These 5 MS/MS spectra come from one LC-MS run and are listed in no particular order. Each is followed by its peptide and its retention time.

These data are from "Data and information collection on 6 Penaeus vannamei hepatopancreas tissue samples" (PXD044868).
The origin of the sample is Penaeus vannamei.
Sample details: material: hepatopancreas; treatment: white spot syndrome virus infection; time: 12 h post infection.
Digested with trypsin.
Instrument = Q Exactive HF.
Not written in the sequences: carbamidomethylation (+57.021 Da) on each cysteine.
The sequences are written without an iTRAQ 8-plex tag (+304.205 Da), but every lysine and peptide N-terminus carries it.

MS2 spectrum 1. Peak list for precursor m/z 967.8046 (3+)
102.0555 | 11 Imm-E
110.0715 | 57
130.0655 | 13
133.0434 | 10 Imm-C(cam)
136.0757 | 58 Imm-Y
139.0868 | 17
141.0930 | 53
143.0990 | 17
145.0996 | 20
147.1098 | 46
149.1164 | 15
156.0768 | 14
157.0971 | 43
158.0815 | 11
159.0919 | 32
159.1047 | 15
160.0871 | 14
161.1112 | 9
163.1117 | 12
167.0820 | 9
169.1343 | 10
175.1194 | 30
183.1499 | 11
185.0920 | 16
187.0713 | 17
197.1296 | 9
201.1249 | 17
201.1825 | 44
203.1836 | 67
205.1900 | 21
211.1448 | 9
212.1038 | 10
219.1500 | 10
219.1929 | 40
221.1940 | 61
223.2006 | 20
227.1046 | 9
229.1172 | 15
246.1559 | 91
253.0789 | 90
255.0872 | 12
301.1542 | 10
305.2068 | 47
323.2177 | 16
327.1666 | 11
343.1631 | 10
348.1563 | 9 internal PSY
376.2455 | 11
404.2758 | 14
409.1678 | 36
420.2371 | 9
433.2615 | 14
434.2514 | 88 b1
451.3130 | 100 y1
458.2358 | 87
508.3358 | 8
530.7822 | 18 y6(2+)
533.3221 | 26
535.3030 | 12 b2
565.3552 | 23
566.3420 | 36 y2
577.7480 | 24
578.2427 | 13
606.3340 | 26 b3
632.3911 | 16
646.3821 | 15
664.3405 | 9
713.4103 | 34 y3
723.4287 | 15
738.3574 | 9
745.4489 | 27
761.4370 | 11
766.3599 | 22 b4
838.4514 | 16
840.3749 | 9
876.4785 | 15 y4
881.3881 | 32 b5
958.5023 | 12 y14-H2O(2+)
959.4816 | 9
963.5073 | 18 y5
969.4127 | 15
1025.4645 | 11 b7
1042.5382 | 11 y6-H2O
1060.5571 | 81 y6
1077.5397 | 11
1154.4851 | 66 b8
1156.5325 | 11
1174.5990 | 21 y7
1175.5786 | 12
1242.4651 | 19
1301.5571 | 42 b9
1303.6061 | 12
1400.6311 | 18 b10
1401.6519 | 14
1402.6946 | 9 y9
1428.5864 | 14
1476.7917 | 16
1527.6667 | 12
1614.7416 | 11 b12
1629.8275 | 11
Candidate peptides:
1. ETACN[Deamidated]SGEFVVDLNPSYFDK: 0.99
Retention time: 51.6 min

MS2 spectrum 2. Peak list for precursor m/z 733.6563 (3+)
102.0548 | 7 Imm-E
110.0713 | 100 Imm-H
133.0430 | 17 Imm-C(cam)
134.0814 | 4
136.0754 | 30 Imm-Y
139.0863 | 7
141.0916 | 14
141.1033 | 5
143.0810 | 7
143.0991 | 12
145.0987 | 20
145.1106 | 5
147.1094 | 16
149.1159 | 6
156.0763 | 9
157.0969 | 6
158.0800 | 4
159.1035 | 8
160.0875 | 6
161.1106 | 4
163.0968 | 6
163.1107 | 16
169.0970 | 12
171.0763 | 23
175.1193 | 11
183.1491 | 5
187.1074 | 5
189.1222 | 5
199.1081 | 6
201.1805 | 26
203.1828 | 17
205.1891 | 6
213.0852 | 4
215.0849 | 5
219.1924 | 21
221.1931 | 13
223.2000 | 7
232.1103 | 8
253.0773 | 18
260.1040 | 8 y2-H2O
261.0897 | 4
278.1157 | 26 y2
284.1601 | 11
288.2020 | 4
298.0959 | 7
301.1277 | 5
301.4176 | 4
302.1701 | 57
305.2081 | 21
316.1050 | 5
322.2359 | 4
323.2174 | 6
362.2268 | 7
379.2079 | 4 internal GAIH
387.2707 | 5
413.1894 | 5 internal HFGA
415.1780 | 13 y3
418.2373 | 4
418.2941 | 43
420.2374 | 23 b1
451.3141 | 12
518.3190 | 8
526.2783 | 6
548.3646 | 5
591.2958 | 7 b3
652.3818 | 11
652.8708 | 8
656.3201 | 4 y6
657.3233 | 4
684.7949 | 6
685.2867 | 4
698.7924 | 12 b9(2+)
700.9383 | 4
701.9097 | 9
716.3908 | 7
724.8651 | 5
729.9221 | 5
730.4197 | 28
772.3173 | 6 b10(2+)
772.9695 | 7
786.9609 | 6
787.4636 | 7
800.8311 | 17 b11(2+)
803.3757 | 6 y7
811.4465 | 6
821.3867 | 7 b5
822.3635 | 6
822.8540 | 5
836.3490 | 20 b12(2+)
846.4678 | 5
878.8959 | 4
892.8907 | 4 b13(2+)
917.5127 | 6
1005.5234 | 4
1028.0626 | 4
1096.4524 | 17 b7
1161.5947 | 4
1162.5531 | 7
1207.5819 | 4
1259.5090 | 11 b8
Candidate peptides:
1. DGNTECDYHFGAIHCV: 0.99
Retention time: 36.1 min

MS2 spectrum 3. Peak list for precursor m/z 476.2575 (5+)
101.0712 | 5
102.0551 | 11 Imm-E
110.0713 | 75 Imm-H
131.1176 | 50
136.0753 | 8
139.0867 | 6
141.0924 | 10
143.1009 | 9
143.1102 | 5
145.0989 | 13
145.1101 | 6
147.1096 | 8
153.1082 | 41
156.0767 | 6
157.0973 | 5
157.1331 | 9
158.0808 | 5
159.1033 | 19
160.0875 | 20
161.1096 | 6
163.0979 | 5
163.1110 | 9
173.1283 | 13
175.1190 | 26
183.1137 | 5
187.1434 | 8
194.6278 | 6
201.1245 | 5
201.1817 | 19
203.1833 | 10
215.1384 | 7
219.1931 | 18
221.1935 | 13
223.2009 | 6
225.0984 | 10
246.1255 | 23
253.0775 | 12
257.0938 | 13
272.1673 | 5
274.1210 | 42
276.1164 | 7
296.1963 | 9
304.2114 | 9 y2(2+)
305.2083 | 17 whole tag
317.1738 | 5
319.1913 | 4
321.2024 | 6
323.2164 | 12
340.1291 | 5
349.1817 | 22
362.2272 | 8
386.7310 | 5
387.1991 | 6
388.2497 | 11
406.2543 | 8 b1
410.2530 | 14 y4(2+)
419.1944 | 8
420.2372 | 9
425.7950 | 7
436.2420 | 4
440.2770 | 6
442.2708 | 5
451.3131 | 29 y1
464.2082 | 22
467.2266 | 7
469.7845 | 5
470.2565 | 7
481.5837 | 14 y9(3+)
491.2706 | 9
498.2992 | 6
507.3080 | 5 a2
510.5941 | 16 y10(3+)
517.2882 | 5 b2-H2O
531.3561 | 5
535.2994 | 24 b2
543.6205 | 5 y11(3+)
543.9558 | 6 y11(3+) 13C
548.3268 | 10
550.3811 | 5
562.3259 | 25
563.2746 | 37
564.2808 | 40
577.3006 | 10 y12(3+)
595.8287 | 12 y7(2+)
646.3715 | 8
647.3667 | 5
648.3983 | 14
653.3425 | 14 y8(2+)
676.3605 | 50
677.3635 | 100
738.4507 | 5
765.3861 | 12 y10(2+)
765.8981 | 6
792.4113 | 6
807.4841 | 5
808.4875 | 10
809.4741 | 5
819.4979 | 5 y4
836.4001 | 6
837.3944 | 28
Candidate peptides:
1. TELTVSHDFSHPN[Deamidated]RK: 0.95
Retention time: 26.5 min

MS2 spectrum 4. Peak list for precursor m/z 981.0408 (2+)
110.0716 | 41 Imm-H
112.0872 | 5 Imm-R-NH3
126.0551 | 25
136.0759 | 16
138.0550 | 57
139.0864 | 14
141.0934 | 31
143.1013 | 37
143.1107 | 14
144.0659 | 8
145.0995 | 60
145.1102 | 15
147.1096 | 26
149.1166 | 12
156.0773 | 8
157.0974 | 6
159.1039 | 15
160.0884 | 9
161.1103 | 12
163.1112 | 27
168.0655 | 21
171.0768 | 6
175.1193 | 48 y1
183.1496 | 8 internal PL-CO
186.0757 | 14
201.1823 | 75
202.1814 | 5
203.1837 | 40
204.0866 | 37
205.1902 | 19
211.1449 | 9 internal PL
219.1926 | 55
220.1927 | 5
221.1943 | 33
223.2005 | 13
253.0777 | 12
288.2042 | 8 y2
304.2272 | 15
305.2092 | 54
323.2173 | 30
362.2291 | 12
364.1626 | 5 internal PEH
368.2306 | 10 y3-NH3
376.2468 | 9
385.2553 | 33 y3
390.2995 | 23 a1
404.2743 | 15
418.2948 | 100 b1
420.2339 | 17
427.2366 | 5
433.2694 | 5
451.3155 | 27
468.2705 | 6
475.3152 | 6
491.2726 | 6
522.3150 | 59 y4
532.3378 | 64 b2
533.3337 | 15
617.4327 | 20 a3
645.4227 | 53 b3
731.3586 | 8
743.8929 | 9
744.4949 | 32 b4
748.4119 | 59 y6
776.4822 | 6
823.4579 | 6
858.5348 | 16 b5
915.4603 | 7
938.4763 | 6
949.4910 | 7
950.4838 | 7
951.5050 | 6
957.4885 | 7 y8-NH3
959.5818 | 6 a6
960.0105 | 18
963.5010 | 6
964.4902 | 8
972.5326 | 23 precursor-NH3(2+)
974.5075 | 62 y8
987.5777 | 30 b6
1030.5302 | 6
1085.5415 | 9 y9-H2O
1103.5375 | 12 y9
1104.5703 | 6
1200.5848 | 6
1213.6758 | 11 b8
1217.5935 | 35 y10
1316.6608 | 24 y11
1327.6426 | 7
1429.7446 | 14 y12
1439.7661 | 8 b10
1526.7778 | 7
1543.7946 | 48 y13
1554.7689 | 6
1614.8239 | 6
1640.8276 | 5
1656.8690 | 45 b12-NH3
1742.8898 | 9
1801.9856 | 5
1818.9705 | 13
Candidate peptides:
1. INLVNEPEPEHPLR: 0.99
Retention time: 36.4 min

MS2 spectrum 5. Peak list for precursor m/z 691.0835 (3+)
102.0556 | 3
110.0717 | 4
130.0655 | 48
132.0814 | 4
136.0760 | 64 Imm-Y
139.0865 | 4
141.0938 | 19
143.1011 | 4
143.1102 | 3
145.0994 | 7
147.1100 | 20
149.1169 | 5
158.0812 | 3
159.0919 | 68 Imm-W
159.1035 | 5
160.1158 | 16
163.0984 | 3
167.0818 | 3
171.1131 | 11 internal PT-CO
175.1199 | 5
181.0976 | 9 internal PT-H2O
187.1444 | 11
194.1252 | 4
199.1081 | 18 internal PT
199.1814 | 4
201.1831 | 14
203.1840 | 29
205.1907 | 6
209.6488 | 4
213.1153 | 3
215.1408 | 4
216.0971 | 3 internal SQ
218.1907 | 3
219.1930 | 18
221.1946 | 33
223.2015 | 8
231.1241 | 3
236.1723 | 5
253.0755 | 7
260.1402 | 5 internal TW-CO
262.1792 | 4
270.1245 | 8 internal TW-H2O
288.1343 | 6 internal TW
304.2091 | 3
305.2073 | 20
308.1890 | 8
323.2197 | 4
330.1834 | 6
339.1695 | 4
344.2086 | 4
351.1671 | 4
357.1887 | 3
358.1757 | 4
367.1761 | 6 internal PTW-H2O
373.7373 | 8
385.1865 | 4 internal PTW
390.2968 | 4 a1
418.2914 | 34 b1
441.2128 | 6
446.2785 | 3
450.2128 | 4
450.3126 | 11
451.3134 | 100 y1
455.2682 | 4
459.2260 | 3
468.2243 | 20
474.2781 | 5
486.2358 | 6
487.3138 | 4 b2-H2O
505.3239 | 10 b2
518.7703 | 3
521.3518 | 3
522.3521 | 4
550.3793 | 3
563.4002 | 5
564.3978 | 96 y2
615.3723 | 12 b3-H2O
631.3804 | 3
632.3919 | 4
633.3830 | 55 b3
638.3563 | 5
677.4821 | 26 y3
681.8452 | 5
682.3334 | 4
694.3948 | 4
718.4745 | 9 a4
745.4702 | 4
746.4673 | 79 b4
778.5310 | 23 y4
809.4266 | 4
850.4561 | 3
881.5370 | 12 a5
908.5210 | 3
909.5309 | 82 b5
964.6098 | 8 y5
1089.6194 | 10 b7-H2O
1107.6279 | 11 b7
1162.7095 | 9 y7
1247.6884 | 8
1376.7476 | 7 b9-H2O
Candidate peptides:
1. ISQLYPTWTILK: 0.99
Retention time: 54.5 min